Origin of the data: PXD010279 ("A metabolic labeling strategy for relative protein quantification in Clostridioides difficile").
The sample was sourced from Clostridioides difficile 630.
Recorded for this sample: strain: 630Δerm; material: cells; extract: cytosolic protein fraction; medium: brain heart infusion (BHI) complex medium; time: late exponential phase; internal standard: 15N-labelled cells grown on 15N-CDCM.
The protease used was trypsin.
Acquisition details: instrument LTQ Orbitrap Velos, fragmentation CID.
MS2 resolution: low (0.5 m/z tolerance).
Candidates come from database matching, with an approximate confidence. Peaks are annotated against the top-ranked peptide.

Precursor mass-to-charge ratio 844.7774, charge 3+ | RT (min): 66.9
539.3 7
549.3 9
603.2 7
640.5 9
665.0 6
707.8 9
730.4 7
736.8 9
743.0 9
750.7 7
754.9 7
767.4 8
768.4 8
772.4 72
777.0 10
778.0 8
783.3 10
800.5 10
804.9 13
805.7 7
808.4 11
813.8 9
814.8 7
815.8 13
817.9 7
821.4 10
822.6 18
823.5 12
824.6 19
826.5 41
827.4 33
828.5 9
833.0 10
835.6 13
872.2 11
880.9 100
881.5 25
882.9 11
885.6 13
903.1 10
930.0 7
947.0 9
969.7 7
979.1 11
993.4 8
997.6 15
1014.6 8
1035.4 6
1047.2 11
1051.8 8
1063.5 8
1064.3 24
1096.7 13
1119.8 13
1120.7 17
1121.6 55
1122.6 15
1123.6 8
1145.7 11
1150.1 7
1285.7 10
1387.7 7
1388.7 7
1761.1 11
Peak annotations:
y8 772.4
y9 +I 885.6
y17++ 882.9
y19++ +GA 947.0
y20++ +T 997.6
y21++ +V 1047.2
b5 539.3
b6 +T 640.5
b8 +GA 768.4
b11 +TNI 1096.7
b15++ 743.0
b16++ +Y 824.6
b17 +I 1761.1
b17++ 880.9
b19++ +PV 979.1
b20++ +A 1014.6
b21++ +V 1064.3
b22++ +N(deam) 1121.6
b23++ +G 1150.1
y11-H2O 1145.7
b16-H2O++ 815.8
b17-H2O++ 872.2
Candidates, best first:
1. VVQIVTGATNISEGDYIPVAVN(deam)GSK, 85%
Monoisotopic mass: 2531.3119 Da
Precursor mass error: -0.6 ppm
Intensity explained: 49%
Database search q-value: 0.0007
Protein: Phenylalanine--tRNA ligase beta subunit (pheT, Q189P6)
Protein's organism: Clostridioides difficile
Order taken from the database: V1-I4, G7-A8, T9-I11, S12-D15, P18-V19, S24-K25